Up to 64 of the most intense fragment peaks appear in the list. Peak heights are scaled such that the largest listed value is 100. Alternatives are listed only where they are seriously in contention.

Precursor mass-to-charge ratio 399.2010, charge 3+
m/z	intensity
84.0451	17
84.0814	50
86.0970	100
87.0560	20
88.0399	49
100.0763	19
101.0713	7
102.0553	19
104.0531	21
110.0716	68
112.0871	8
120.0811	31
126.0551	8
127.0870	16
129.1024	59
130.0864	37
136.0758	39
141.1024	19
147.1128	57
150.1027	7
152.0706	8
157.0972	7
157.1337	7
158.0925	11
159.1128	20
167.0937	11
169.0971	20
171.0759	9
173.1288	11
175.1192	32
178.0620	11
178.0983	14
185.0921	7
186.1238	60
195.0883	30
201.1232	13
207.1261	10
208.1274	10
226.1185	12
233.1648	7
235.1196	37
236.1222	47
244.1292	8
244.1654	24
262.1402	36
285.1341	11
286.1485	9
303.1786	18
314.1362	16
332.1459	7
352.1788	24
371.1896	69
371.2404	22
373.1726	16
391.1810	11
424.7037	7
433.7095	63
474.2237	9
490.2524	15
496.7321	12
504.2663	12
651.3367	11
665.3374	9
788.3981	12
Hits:
#1 NVGHHFIEDK, probability 99%
Modified residues: none
Intensity explained: 46%
Bond coverage: 6 of 9
Source protein: PDZ and LIM domain protein Zasp (alp-1, G5EFL5)
Protein positions: 255-264
Species: Caenorhabditis elegans
Precursor neutral mass: 1194.581 Da
Peak assignments:
y1+: 147.1128
y2+: 262.1402
y3+: 391.1810
y4+: 504.2663
y5+: 651.3367
y6+: 788.3981
y1-H2O+: 129.1024
y1-NH3+: 130.0864
y2-H2O+: 244.1292
y3-H2O+: 373.1726
a1+: 87.0560
a2+: 186.1238
int(GHH): 332.1459
imm E-H2O: 84.0451
imm K-NH3: 84.0814
imm L/I: 86.0970
imm D: 88.0399
imm E: 102.0553
imm H: 110.0716
imm F: 120.0811

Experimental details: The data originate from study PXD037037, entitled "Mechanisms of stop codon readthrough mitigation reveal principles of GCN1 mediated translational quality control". The study's record names Caenorhabditis elegans and Homo sapiens. Protein cleavage by trypsin. Fragment spectra were generated by HCD and measured on Q Exactive HF.